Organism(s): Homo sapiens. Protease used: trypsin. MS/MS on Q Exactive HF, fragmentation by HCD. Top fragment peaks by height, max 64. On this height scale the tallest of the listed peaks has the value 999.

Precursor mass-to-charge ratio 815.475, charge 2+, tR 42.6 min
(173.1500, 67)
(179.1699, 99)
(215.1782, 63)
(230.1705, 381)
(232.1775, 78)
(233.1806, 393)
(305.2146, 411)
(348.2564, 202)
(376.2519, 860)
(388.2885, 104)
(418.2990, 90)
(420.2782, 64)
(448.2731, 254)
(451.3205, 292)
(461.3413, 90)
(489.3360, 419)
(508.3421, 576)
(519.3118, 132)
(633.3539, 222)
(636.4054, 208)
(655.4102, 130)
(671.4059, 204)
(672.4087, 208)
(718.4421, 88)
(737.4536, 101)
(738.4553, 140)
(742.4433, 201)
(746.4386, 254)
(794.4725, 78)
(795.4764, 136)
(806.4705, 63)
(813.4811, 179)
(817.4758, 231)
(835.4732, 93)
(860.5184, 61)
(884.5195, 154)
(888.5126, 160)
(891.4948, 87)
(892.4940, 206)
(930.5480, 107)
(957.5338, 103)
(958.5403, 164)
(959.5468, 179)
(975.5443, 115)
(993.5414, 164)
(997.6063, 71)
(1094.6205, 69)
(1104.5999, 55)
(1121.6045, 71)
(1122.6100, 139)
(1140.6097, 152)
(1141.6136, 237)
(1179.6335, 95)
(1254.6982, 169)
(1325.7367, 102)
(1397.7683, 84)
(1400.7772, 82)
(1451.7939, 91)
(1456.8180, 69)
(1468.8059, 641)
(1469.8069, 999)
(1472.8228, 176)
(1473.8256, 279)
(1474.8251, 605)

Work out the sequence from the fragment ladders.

In neutral form, the 2+ precursor at m/z 815.475 has a mass of 1628.935 Da.

y series | from C-terminus | start H2O + H+ (19.018):
y1 451.3205: +432.3027 = K(+304.21)
y2 508.3421: +57.0216 = G
y3 655.4102: +147.0681 = F
y4 742.4433: +87.0331 = S
y5 813.4811: +71.0378 = A
y6 884.5195: +71.0384 = A
y7 997.6063: +113.0868 = L/I
Beyond the last y ion, up to the whole peptide (MH+): 632.34 = an unassigned stretch

b fragments, read from the N-terminus, starting with one proton (1.007):
b1 448.2731: +447.2658 = E(+14.02) with the terminal +304.21
b2 519.3118: +71.0387 = A
b3 633.3539: +114.0421 = N
b4 746.4386: +113.0847 = L/I
b5 817.4758: +71.0372 = A
b6 888.5126: +71.0368 = A
b7 975.5443: +87.0317 = S
b8 1122.6100: +147.0657 = F
b9 1179.6335: +57.0235 = G
Gap from the last b ion to MH+ - H2O: 432.30 = K(+304.21)

Peptide match [TMTpro]-E[Methyl]ANLAASFGK[TMTpro]; calc. mass 1628.938 Da. The mass differences alone cannot distinguish L from I.

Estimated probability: 90%
Ions assigned: 305.2146 [intact tag], 420.2782 [a1+], 448.2731 [b1+], 451.3205 [y1+], 508.3421 [y2+], 519.3118 [b2+], 633.3539 [b3+], 655.4102 [y3+], 718.4421 [a4+], 742.4433 [y4+], 746.4386 [b4+], 795.4764 [y5-H2O+], 806.4705 [parent-H2O++], 813.4811 [y5+], 817.4758 [b5+], 860.5184 [a6+], 884.5195 [y6+], 888.5126 [b6+], 957.5338 [b7-H2O+], 975.5443 [b7+], 997.6063 [y7+], 1094.6205 [y8-NH3+], 1104.5999 [b8-H2O+], 1122.6100 [b8+], 1179.6335 [b9+]